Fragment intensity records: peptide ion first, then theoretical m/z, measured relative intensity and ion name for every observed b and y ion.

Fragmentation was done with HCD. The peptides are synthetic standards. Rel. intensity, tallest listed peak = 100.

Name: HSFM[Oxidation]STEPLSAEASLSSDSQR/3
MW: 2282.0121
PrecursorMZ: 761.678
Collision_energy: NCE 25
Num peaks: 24
175.119 10 y1
390.210 14 y3
467.192 14 b8^2
505.237 10 y4
519.202 8 b4
523.734 16 b9^2
567.250 12 b10^2
575.770 5 y11^2
592.269 29 y5
602.769 5 b11^2
667.290 29 b12^2
679.301 100 y6
702.809 19 b13^2
746.325 8 b14^2
792.385 21 y7
836.324 86 b7
846.383 8 b16^2
879.417 42 y8
950.454 23 y9
1046.461 27 b9
1079.496 14 y10
1133.493 14 b10
1204.530 10 b11
1333.573 7 b12

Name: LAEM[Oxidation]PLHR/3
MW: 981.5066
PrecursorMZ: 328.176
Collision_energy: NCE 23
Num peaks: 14
175.119 16 y1
185.128 12 b2
261.661 12 y4^2
312.178 23 y2
314.171 3 b3
335.179 32 y5^2
399.700 21 y6^2
425.262 4 y3
435.219 89 y7^2
461.206 4 b4
522.315 100 y4
558.259 4 b5
669.350 17 y5
671.343 1 b6

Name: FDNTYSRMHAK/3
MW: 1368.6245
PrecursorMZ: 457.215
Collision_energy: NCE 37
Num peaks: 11
147.113 87 y1
218.150 100 y2
263.103 13 b2
355.209 13 y3
446.727 24 y7^2
497.250 45 y8^2
554.272 45 y9^2
611.785 25 y10^2
729.382 76 y6
892.446 95 y7
993.493 40 y8

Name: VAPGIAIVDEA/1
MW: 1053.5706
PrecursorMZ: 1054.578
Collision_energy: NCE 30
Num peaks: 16
171.113 3 b2
219.098 3 y2
268.166 100 b3
325.187 19 b4
334.124 10 y3
433.193 7 y4
438.271 48 b5
509.308 77 b6
546.277 7 y5
617.314 6 y6
622.392 64 b7
721.461 13 b8
836.488 4 b9
884.472 88 y9
955.509 4 y10
965.530 5 b10

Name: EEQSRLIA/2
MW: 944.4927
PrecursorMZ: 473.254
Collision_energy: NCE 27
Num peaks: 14
203.139 23 y2
259.092 18 b2
315.646 8 b5^2
344.211 14 y6^2
372.188 21 b6^2
387.151 3 b3
428.730 6 b7^2
472.324 15 y4
559.356 77 y5
630.284 20 b5
687.415 100 y6
743.368 73 b6
816.457 6 y7
856.452 8 b7

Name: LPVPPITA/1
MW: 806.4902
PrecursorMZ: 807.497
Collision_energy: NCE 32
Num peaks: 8
191.103 1 y2
211.144 8 b2
310.213 1 b3
401.239 7 y4
407.265 6 b4
498.292 100 y5
504.318 1 b5
617.402 2 b6

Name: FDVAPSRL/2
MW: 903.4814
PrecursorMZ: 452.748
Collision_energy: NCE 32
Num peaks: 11
236.648 13 y4^2
263.103 63 b2
272.166 1 y5^2
288.203 1 y2
362.171 14 b3
375.235 4 y3
387.201 2 b7^2
472.288 100 y4
543.325 76 y5
642.393 61 y6
757.420 29 y7

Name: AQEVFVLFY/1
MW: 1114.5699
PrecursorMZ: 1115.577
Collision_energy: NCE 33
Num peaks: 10
182.081 1 y1
200.103 56 b2
329.146 100 b3
428.214 52 b4
442.234 8 y3
541.302 10 y4
575.282 42 b5
674.351 15 b6
688.370 14 y5
787.439 4 y6

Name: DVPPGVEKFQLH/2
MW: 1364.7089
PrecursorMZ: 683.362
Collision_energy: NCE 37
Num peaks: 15
156.077 100 y1
215.103 6 b2
269.161 13 y2
397.219 3 y3
450.751 1 y7^2
479.261 5 y8^2
527.788 46 y9^2
544.288 7 y4
576.314 47 y10^2
672.383 6 y5
801.425 6 y6
900.494 6 y7
957.515 8 y8
1054.568 16 y9
1151.621 3 y10

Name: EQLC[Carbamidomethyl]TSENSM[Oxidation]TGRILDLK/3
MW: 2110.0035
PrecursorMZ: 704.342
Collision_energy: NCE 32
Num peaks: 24
147.113 29 y1
258.108 48 b2
260.197 100 y2
371.193 7 b3
375.224 13 y3
488.308 5 y4
531.802 2 y9^2
575.318 5 y10^2
601.392 3 y5
632.340 11 y11^2
696.861 11 y12^2
740.377 32 y13^2
790.901 45 y14^2
814.515 7 y7
870.916 40 y15^2
915.562 8 y8
926.414 1 b16^2
927.458 24 y16^2
1062.598 3 y9
1149.630 5 y10
1263.673 4 y11
1392.715 2 y12
1479.747 4 y13
1580.795 2 y14

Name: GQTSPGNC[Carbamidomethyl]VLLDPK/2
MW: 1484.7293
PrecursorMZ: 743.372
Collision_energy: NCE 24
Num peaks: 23
147.113 2 y1
186.087 51 b2
244.166 97 y2
287.135 24 b3
359.193 24 y3
374.167 20 b4
472.277 8 y4
556.792 92 y10^2
585.361 10 y5
600.308 31 y11^2
650.832 14 y12^2
684.429 3 y6
802.315 1 b8
844.460 6 y7
901.383 2 b9
958.503 3 y8
1014.467 2 b10
1015.524 7 y9
1112.577 100 y10
1127.551 5 b11
1199.609 22 y11
1242.578 12 b12
1300.657 18 y12

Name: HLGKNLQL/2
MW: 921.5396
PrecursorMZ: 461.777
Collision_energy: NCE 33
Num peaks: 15
132.102 19 y1
251.150 100 b2
260.160 20 y2
275.658 7 b5^2
308.172 9 b3
332.200 23 b6^2
396.230 23 b7^2
436.267 15 b4
487.287 2 y4
550.310 14 b5
615.382 4 y5
663.394 30 b6
672.404 38 y6
785.488 20 y7
791.452 5 b7

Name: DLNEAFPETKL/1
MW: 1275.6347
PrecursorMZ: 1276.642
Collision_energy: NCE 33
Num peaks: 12
229.118 7 b2
260.197 15 y2
343.161 12 b3
361.245 31 y3
472.204 21 b4
490.287 4 y4
543.241 25 b5
587.340 100 y5
690.309 7 b6
734.408 14 y6
805.445 3 y7
934.488 1 y8

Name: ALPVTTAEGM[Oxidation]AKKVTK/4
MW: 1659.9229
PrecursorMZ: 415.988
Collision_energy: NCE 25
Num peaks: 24
147.113 12 y1
185.128 30 b2
248.160 6 y2
282.181 3 b3
293.509 1 y8^3
347.229 2 y3
360.202 5 y10^3
381.250 2 b4
393.885 3 y11^3
411.249 3 y7^2
427.567 1 y12^3
439.760 29 y8^2
475.324 2 y4
482.297 2 b5
492.941 100 y14^3
504.281 42 y9^2
539.800 32 y10^2
583.345 1 b6
590.324 22 y11^2
603.419 1 y5
640.848 62 y12^2
674.456 2 y6
690.382 13 y13^2
878.513 2 y8